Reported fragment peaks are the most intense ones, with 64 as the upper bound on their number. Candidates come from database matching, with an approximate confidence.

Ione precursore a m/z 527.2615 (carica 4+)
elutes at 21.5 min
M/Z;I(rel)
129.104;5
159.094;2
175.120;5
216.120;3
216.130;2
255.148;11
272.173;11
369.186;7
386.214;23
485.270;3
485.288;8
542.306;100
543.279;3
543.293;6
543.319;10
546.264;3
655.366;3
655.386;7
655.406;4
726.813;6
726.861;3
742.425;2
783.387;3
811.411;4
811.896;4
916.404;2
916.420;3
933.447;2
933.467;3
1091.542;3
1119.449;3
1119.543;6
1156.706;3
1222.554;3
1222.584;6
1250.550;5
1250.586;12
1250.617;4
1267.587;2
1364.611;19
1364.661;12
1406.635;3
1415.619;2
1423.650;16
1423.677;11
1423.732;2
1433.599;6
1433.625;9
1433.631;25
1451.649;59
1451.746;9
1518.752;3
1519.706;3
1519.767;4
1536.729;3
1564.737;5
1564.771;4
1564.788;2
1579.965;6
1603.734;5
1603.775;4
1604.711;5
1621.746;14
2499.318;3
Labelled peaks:
159.094 → imm(W)
175.120 → y1
255.148 → y2-NH3
272.173 → y2
369.186 → y3-NH3
386.214 → y3
485.288 → y4
542.306 → y5
655.386 → y6
742.425 → y7
916.420 → b7-NH3
933.447 → b7
1091.542 → a8
1119.543 → b8
1222.584 → a9
1250.586 → b9
1364.611 → b10
1423.650 → a11
1433.631 → b11-H2O
1451.649 → b11
1564.737 → b12
1603.734 → b13-H2O
1604.711 → b13-NH3
1621.746 → b13
First choice: EERTFRNWMNSLGVNPR [high, 99%]
PTMs: none; Calculated mass: 2105.0225 Da; Error: -2.7 ppm; Share of listed intensity explained: 67%; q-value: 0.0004; Protein: Plastin-2 (LCP1, P13796); Organism: Homo sapiens; Neutral mass: 2105.017 Da

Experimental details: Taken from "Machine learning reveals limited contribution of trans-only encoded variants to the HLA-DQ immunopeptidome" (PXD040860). Taxonomy: Homo sapiens. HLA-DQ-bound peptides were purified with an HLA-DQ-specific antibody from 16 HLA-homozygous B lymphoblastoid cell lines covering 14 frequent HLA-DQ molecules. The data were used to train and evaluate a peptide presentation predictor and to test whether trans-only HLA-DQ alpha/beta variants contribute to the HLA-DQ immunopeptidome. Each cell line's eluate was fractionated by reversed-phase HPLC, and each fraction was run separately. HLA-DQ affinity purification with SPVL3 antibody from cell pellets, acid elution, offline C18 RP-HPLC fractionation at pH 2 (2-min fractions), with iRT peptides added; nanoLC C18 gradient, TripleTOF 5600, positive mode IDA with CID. No digest: the peptides were measured without adding a protease. Instrument = TripleTOF 5600.